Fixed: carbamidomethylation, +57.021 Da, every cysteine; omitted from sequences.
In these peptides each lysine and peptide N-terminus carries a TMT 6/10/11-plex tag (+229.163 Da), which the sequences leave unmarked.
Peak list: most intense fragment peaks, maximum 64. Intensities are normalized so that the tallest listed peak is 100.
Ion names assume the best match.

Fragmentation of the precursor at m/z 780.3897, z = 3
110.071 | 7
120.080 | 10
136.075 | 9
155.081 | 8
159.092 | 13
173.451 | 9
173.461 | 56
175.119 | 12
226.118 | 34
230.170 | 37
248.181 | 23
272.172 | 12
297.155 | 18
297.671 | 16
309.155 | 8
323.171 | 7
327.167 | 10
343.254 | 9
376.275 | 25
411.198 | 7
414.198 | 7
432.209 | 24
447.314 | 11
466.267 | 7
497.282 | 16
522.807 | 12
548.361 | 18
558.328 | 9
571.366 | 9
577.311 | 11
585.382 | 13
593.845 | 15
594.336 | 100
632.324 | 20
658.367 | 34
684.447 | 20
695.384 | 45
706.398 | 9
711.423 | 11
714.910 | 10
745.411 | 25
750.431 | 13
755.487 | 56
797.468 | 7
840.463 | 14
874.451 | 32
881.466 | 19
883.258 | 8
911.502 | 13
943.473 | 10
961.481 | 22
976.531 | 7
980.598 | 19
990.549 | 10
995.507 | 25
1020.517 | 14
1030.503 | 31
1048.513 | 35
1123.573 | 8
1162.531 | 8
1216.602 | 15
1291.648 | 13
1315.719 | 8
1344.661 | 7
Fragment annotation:
y(1) +R: 175.119
y(2) +P: 272.172
y(4) +PQ: 497.282
y(5) +P: 594.336
y(5)++: 297.671
y(6) +T: 695.384
y(7) +W: 881.466
y(8) +N: 995.507
y(9) +Q: 1123.573
y(11) +PA: 1291.648
b(3) +EWS: 632.324
b(4) +L: 745.411
b(5) +E: 874.451
b(6) +S: 961.481
b(7) +S: 1048.513
b(9) +PA: 1216.602
b(10) +Q: 1344.661
y(5)-NH3: 577.311
b(6)-H2O: 943.473
b(7)-H2O: 1030.503
a(7): 1020.517
internal-PQ: 226.118
internal-PAQ: 297.155
internal-PPQ: 323.171
internal-PAQN: 411.198
immonium W: 159.092
cleaved tag: 230.170
Potential peptides:
1. EWSLESSPAQNWTPPQPR | confident
Chemical formula: C102[13C]4H156N27[15N]O32
Calculated mass: 2338.1545 Da
Mass error: -3.1 ppm
Matched intensity: 52%
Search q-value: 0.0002
Source protein: ADP-ribosylation factor GTPase-activating protein 1 (ARFGAP1, Q8N6T3)
Position in protein: 123-140

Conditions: Material from Homo sapiens was analysed. Sample conditions: material: sperm from semen; clinical group: normal. Protein cleavage by trypsin. MS/MS on Orbitrap Fusion, fragmentation by HCD.